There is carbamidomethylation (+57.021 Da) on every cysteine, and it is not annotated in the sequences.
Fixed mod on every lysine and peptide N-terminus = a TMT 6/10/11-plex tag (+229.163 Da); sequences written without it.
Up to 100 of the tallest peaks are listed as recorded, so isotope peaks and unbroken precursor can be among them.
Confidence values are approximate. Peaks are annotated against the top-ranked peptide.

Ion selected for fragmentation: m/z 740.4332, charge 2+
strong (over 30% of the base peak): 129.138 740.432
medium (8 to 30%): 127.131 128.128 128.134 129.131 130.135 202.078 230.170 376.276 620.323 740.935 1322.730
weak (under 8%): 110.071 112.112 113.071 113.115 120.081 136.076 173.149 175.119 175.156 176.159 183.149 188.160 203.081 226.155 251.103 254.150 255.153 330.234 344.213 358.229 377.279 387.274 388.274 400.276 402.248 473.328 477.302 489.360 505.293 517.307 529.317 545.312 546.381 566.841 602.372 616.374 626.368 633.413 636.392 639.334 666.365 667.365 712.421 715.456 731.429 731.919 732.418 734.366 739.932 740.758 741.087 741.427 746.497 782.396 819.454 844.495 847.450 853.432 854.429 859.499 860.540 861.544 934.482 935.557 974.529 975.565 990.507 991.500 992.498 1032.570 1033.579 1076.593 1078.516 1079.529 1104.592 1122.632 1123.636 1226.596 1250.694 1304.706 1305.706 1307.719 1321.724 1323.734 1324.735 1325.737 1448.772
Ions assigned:
- 376.276: y1
- 489.360: y2
- 546.381: y3
- 633.413: y4
- 746.497: y5
- 860.540: y6
- 975.565: y7
- 1122.632: y8
- 358.229: b1
- 505.293: b2
- 620.323: b3
- 734.366: b4
- 847.450: b5
- 934.482: b6
- 991.500: b7
- 1104.592: b8
- 330.234: a1
- 477.302: a2
- 819.454: a5
- 1076.593: a8
- 731.429: p-H2O 2+
- 731.919: p-NH3 2+
- 740.432: p 2+
- 120.081: Imm-F
- 230.170: tag ion
- 127.131: tag reporter
- 128.128: tag reporter
- 128.134: tag reporter
- 129.131: tag reporter
- 129.138: tag reporter
- 130.135: tag reporter
- 377.279: y1 iso1
- 732.418: p-NH3 2+ iso1
- 740.935: p 2+ iso1
- 861.544: y6 iso1
- 992.498: b7 iso1
- 1123.636: y8 iso1
Proposed peptides:
  QFDNISGLK: confident, 99%
Mods: only the fixed ones; Molecular formula: C61[13C]8H112N14[15N]2O19; Error: +1.3 ppm; Backbone bonds with an ion: 8 of 8; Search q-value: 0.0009; Protein: starch synthase (EU348_14985, A0A411DPX3); Residues: 192-200; Neutral mass: 1478.852 Da; Peptide ends: one end was not made by the enzyme; Order not shown by the fragments: none

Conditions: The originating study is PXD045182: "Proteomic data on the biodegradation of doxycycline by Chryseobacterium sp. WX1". Species of origin: Chryseobacterium sp. P567. Sample details: strain: WX1; material: cells; time: 24 h; medium: doxycycline degradation medium. Proteins were proteolysed with trypsin. Note that the data were acquired on Orbitrap Exploris 480 with HCD fragmentation.